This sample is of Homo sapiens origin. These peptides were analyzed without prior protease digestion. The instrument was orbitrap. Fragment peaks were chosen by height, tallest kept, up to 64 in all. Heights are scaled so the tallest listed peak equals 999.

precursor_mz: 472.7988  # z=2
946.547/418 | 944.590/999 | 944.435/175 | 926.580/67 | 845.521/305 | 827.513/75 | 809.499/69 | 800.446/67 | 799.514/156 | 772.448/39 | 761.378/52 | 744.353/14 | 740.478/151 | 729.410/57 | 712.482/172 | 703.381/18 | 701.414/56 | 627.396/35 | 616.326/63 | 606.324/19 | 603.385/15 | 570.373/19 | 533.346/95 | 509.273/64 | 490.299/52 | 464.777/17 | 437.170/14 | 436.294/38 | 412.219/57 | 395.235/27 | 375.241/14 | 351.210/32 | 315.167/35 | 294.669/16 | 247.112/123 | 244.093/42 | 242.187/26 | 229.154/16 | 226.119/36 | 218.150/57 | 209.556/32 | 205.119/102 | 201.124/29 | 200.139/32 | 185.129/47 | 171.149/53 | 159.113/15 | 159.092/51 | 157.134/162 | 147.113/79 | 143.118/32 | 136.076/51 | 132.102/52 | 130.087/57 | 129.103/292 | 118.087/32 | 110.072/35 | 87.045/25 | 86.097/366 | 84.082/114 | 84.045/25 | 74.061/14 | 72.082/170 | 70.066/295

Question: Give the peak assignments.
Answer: 72.08: imm(V); 84.08: imm(K-NH3); 86.10: imm(L/I); 118.09: y1; 171.15: a2; 205.12: y2; 570.37: b5; 627.40: b6; 712.48: a7; 740.48: b7; 799.51: a8; 809.50: b8-H2O; 827.51: b8; 845.52: y8; 944.59: precursor

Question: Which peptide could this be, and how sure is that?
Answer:
* VVRSKGLSV (0.98)

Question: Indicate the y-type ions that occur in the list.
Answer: y1, y2 and y8.

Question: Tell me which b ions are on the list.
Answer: b5, b6, b7 and b8.

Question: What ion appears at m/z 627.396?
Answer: You are looking at b6 at m/z 627.396, which corresponds to the first 6 residues (VVRSKG), charge 1+.